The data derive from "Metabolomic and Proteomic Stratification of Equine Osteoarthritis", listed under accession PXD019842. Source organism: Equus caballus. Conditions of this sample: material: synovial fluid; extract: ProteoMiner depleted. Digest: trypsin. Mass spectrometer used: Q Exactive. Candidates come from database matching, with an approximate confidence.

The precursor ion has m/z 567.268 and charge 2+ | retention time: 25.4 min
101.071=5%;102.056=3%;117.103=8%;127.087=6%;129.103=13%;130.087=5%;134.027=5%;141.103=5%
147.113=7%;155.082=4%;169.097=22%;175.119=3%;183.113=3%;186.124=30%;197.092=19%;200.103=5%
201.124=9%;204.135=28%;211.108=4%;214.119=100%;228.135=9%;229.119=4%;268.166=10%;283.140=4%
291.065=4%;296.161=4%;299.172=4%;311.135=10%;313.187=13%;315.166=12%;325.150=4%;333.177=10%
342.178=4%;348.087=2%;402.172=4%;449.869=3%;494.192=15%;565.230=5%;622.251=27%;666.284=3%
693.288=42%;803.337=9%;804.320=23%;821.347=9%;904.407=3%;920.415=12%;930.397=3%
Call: unidentified